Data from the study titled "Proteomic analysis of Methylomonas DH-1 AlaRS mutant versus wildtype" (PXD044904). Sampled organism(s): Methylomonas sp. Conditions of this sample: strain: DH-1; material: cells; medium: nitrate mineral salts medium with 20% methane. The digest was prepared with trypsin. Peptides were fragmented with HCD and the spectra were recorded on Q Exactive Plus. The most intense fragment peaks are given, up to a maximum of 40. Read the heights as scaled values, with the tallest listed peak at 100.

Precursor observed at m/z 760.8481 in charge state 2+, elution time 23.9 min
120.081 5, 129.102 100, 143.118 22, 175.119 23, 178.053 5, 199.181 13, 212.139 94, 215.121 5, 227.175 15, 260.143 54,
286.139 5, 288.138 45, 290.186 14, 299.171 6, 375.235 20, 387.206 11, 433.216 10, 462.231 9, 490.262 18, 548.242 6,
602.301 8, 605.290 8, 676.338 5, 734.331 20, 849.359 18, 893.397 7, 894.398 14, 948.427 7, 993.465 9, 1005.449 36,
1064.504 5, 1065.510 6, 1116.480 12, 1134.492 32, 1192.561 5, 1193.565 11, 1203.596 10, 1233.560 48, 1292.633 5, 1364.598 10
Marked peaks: 175.119 y1, 375.235 y3, 490.262 y4, 605.290 y5, 734.331 y6, 849.359 y7, 948.427 y8, 1005.449 y9, 1134.492 y10, 1233.560 y11, 1364.598 y12, 288.138 b2, 387.206 b3, 1116.480 y10-H2O, 129.102 a1, 260.143 a2, 286.139 int(VEG)
Match: [Carbamidomethyl]-VMVEGVDEDDVTR
Confidence: likely, 80%
Also possible: none of these (long shot, 20%)
Observed mass: 1519.682 Da